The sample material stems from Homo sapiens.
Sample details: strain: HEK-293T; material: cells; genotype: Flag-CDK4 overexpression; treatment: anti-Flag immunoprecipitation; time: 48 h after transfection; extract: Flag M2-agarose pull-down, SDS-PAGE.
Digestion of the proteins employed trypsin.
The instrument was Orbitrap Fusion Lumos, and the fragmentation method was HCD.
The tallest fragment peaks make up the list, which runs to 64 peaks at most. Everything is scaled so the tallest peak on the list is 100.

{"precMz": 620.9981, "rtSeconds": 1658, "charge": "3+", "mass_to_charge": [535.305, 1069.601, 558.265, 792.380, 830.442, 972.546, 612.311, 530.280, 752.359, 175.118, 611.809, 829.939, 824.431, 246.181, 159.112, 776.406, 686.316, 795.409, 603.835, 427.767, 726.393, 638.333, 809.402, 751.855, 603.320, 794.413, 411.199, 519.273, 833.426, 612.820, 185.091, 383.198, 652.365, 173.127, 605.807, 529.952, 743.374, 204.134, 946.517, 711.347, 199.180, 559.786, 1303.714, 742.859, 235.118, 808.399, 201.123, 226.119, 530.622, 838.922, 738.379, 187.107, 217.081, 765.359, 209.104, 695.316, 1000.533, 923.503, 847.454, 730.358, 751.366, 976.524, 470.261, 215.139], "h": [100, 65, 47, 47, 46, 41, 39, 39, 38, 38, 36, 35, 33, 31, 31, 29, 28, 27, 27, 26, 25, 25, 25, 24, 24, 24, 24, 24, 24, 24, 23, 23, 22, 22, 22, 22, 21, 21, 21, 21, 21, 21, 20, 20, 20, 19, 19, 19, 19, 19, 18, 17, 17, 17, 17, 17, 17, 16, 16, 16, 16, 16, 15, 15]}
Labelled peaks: 246.18 is y2, 972.55 is y8, 1069.60 is y9, 535.31 is y9^2, 603.84 is y10^2, 1303.71 is y11, 652.37 is y11^2, 794.41 is y13^2, 529.95 is y13^3, 829.94 is y14^2, 411.20 is b4, 558.27 is b5, 792.38 is b7, 695.32 is b12^2, 751.86 is b13^2, 808.40 is b14^2, 185.09 is b2-H2O, 686.32 is b12-H2O^2, 742.86 is b13-H2O^2, 711.35 is PPQC[Propionamide]TL internal, 752.36 is b13^2 13C, 830.44 is y14^2 13C
Sequence: TTAHFPHPPQC[Propionamide]TLLVK, more likely than not
Precursor neutral mass: 1859.972 Da